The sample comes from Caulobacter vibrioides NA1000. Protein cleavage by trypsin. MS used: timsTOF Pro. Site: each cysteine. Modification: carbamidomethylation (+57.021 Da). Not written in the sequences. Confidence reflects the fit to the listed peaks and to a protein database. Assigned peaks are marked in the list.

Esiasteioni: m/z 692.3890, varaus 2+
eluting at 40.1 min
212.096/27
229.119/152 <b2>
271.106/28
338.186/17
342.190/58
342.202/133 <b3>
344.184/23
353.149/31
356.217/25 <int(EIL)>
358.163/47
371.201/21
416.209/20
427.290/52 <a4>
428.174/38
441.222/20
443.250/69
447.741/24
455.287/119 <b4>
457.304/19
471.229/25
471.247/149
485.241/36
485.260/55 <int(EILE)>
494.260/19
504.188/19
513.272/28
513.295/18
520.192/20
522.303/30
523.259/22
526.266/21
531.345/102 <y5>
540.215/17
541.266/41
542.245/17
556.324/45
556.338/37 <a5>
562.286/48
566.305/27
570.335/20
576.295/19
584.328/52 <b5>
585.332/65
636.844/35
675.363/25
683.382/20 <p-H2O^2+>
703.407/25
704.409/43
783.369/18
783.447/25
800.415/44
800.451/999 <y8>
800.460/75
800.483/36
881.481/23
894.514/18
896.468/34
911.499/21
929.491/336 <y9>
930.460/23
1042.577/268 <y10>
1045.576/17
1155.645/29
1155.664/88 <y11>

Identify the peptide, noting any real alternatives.
1. VEILEPGDTGLIK (99%)

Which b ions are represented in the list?
b2, b3, b4 and b5.

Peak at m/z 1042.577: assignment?
That peak, m/z 1042.577, is y10: the last 10 residues (LEPGDTGLIK), charge 1+.